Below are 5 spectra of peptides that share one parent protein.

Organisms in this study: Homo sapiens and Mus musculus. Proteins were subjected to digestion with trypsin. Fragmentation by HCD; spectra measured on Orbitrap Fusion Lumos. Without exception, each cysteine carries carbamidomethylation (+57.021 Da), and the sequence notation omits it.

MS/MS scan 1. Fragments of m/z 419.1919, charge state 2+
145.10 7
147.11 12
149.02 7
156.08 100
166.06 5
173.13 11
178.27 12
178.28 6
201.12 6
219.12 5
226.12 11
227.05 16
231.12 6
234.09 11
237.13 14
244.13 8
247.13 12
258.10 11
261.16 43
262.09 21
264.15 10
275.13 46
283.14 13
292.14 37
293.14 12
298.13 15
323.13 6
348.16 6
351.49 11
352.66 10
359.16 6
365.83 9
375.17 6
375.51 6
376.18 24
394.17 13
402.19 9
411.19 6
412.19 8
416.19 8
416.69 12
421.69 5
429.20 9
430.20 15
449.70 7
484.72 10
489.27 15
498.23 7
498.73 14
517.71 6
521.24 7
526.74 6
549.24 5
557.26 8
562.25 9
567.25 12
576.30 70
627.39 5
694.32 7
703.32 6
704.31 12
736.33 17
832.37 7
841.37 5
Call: TCSIDNK, confident, 99%
What each peak is: {"147.11": "y1", "261.16": "y2", "376.18": "y3", "489.27": "y4", "576.30": "y5", "736.33": "y6", "262.09": "b2", "244.13": "y2-NH3", "359.16": "y3-NH3", "234.09": "a2", "430.20": "int SIDN"}

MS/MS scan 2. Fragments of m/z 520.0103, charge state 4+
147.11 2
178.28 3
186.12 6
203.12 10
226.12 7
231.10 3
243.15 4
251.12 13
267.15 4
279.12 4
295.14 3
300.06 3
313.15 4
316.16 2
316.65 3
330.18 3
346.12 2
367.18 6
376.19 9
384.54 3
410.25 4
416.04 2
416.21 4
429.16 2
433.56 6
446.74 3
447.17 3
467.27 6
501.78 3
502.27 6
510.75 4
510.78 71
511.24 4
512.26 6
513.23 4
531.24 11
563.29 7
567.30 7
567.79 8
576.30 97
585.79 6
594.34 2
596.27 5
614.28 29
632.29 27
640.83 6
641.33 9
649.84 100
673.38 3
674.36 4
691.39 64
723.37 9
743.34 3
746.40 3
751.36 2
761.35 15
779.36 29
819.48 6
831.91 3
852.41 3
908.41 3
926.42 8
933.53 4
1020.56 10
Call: GKTEDTFFMSNKPQRYK, confident, 99%
What each peak is: {"147.11": "y1", "594.34": "y4", "691.39": "y5", "819.48": "y6", "410.25": "y6^2", "933.53": "y7", "467.27": "y7^2", "1020.56": "y8", "510.78": "y8^2", "576.30": "y9^2", "384.54": "y9^3", "649.84": "y10^2", "433.56": "y10^3", "723.37": "y11^2", "186.12": "b2", "416.21": "b4", "531.24": "b5", "632.29": "b6", "316.65": "b6^2", "779.36": "b7", "926.42": "b8", "674.36": "y5-NH3", "501.78": "y8-H2O^2", "502.27": "y8-NH3^2", "567.30": "y9-H2O^2", "567.79": "y9-NH3^2", "640.83": "y10-H2O^2", "641.33": "y10-NH3^2", "513.23": "b5-H2O", "614.28": "b6-H2O", "761.35": "b7-H2O", "908.41": "b8-H2O", "751.36": "a7", "226.12": "int PQ", "231.10": "int TE", "243.15": "int NK", "251.12": "int FM-CO", "267.15": "int FF-CO", "279.12": "int FM", "295.14": "int FF", "330.18": "int SNK", "346.12": "int TED", "447.17": "int TEDT"}

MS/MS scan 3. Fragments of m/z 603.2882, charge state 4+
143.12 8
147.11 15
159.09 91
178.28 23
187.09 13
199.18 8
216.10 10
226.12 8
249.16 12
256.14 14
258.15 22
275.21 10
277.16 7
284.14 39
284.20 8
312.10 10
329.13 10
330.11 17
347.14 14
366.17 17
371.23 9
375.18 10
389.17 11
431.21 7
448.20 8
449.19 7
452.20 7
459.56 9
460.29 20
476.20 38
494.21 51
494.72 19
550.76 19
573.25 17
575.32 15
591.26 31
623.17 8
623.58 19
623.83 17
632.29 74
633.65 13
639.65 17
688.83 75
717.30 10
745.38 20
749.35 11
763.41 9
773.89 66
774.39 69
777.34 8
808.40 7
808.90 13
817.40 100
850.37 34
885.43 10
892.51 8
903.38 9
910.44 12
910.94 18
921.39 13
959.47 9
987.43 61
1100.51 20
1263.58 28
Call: QSMFPWSGLIYIHCDDGQKK, confident, 99%
What each peak is: {"147.11": "y1", "275.21": "y2", "460.29": "y4", "575.32": "y5", "850.37": "y7", "987.43": "y8", "1100.51": "y9", "550.76": "y9^2", "1263.58": "y10", "632.29": "y10^2", "688.83": "y11^2", "459.56": "y11^3", "745.38": "y12^2", "773.89": "y13^2", "817.40": "y14^2", "910.44": "y15^2", "639.65": "y16^3", "216.10": "b2", "347.14": "b3", "494.21": "b4", "591.26": "b5", "777.34": "b6", "921.39": "b8", "808.40": "y14-H2O^2", "808.90": "y14-NH3^2", "329.13": "b3-H2O", "330.11": "b3-NH3", "476.20": "b4-H2O", "573.25": "b5-H2O", "903.38": "b8-H2O", "249.16": "int IY-CO", "256.14": "int PW-CO", "258.15": "int SGL", "277.16": "int IY", "284.14": "int PW", "284.20": "int GLI", "371.23": "int SGLI", "431.21": "int FPW", "159.09": "imm(W)", "774.39": "y13^2 iso1", "910.94": "y15^2 iso1"}

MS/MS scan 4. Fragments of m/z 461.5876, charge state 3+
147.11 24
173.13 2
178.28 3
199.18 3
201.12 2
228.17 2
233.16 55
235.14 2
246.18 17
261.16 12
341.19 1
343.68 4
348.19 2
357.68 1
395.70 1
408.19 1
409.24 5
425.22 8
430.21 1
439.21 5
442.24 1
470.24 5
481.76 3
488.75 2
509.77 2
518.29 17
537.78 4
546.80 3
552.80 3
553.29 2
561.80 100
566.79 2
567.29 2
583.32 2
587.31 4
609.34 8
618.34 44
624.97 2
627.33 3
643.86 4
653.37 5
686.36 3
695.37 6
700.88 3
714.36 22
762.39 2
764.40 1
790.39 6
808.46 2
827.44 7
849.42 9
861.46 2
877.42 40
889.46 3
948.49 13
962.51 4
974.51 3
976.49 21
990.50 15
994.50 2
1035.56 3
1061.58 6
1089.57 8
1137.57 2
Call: FLSPREPFYVK, confident, 99%
What each peak is: {"147.11": "y1", "246.18": "y2", "409.24": "y3", "653.37": "y5", "1035.56": "y8", "518.29": "y8^2", "561.80": "y9^2", "618.34": "y10^2", "261.16": "b2", "348.19": "b3", "827.44": "b7", "974.51": "b8", "1137.57": "b9", "228.17": "y2-H2O", "764.40": "y6-H2O", "509.77": "y8-NH3^2", "552.80": "y9-H2O^2", "553.29": "y9-NH3^2", "609.34": "y10-H2O^2", "233.16": "a2", "173.13": "int LS-CO", "201.12": "int LS", "341.19": "int SPR", "408.19": "int PFY", "470.24": "int SPRE", "627.33": "int PREPF", "790.39": "int PREPFY"}

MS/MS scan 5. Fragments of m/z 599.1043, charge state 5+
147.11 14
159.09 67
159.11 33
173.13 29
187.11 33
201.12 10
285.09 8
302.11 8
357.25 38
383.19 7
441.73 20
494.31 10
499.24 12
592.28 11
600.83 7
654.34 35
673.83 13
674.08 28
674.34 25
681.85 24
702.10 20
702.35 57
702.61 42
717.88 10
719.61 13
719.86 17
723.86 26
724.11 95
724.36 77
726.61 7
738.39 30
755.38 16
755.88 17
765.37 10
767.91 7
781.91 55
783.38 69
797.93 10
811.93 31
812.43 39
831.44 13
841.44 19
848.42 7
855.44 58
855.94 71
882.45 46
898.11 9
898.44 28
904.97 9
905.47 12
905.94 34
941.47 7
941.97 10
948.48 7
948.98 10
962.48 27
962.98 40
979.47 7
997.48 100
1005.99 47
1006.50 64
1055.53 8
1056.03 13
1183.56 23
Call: VSITFLPRGRGDYAQFWDVECHPLK, confident, 99%
What each peak is: {"147.11": "y1", "357.25": "y3", "494.31": "y4", "654.34": "y5", "783.38": "y6", "882.45": "y7", "441.73": "y7^2", "997.48": "y8", "499.24": "y8^2", "1183.56": "y9", "592.28": "y9^2", "765.37": "y12^2", "898.11": "y22^3", "187.11": "b2", "831.44": "b15^2", "904.97": "b16^2", "1055.53": "b18^2", "383.19": "y6-H2O^2", "979.47": "y8-H2O", "159.11": "a2", "159.09": "imm(W)", "898.44": "y22^3 iso1", "905.47": "b16^2 iso1", "1056.03": "b18^2 iso1"}

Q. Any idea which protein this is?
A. Centrosomal protein of 192 kDa (CEP192, Q8TEP8, Homo sapiens).